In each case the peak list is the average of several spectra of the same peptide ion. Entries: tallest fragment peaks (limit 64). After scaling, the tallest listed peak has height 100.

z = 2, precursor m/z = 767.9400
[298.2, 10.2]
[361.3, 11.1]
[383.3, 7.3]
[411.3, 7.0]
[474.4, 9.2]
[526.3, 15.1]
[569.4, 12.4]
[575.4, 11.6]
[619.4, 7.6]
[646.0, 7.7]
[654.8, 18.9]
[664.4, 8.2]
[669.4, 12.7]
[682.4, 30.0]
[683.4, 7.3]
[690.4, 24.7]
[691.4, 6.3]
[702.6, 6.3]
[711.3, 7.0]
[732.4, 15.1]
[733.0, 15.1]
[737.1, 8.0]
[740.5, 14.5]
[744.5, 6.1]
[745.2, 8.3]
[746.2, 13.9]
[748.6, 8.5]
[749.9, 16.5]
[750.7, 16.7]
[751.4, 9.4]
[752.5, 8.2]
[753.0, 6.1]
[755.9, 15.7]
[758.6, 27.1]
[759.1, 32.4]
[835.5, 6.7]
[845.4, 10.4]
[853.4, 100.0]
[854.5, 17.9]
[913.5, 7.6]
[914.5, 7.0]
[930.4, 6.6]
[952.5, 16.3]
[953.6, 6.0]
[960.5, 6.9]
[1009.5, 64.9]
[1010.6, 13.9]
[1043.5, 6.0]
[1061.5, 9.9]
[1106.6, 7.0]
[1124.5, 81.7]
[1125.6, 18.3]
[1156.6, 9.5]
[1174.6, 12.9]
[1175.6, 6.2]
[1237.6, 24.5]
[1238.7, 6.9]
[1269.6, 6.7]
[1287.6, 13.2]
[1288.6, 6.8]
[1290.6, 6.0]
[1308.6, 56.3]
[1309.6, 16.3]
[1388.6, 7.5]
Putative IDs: {"IIALDGVYDTIITK": "firm, 99%"}
Modified residues: none | Theoretical neutral mass: 1533.8654 Da | Backbone bonds with an ion: 13 of 13 | Protein match: Putative aldehyde dehydrogenase-like protein C21C3 (SPBC21C3.15c, Q9P7K9) | Position in protein: 279-292 | Protein's organism: Schizosaccharomyces pombe
Peak labels:
y7	853.4
y10	1124.5
y9	1009.5
y12	1308.6
precursor-H2O++	759.1
b7	682.4
y6	690.4
y11	1237.6
y12++	654.8
y10 iso1	1125.6
y7 iso1	854.5
y8	952.5
y12 iso1	1309.6
b5	526.3
y9 iso1	1010.6
b12	1287.6
b11	1174.6
y5	575.4
y3	361.3
b8	845.4
b3	298.2
b10	1061.5
b11-H2O	1156.6
y4	474.4
b7-H2O	664.4
y11++	619.4
b13	1388.6
b7 iso1	683.4
a4	383.3
y13++	711.3
y10-H2O	1106.6
b4	411.3
y11 iso1	1238.7
b9	960.5
b12 iso1	1288.6
b12-H2O	1269.6
y7-H2O	835.5
y6 iso1	691.4
b11 iso1	1175.6
b10-H2O	1043.5
y12-H2O	1290.6
y8 iso1	953.6

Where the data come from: The sample material stems from Schizosaccharomyces pombe. Precursors were fragmented using CID. MS2 resolution: low (0.5 m/z tolerance).